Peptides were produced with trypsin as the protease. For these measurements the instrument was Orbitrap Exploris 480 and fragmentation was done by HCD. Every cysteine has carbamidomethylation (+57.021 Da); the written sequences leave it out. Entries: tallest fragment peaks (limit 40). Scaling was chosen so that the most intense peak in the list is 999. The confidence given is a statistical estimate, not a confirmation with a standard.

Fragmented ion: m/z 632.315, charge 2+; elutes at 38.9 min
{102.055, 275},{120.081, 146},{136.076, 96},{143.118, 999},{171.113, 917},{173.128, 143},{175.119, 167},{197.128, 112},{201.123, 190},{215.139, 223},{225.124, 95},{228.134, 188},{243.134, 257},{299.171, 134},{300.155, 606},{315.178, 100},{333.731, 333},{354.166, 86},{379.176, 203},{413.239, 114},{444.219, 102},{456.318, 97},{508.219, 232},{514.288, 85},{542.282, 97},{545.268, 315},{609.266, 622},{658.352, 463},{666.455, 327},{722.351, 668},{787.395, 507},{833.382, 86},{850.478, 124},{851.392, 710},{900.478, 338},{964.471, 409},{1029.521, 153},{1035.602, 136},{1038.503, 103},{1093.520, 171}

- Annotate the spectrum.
  102.055: imm E, 143.118: a2, 171.113: b2, 175.119: y1, 197.128: int LT-H2O, 215.139: int LT, 225.124: int LE-H2O, 243.134: int LE, 300.155: b3, 315.178: y3-CH4SO, 379.176: y3, 413.239: b4, 444.219: y4-CH4SO, 508.219: y4, 514.288: a5, 542.282: b5, 545.268: y5-CH4SO, 609.266: y5, 658.352: y6-CH4SO, 722.351: y6, 787.395: y7-CH4SO, 833.382: y7-H2O, 851.392: y7, 900.478: y8-CH4SO, 964.471: y8, 1029.521: y9-CH4SO, 1093.520: y9

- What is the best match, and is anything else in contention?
  GLELELTEGM(ox)R
Reliability: confident
Other candidates: none in contention

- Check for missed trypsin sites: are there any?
  Missed cleavages: none.